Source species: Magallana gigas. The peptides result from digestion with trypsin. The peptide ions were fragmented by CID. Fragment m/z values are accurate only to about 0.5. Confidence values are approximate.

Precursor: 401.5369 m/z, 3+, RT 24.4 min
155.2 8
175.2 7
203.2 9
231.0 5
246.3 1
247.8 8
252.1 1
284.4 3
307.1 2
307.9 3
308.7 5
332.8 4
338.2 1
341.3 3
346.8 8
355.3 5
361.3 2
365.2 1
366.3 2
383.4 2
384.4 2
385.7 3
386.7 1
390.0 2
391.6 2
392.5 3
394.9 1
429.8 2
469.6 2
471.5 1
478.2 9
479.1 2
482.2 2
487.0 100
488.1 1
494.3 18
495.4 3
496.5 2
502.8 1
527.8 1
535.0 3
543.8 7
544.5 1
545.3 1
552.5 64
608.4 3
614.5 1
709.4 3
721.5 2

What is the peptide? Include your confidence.
VMNHLNPYSK
Confidence: 0.99
Other possibilities: none

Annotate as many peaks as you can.
487.0 (y8 2+), 552.5 (y9 2+), 494.3 (y4), 203.2 (a2), 247.8 (y4 2+), 355.3 (b6 2+), 231.0 (b2), 608.4 (y5), 495.4 (y4 iso1), 709.4 (b6), 429.8 (y7 2+), 482.2 (b4)

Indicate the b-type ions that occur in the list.
b2, b4 and b6.

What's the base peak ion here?
m/z 487.0 represents y8 2+, namely the last 8 residues (NHLNPYSK), charge 2+.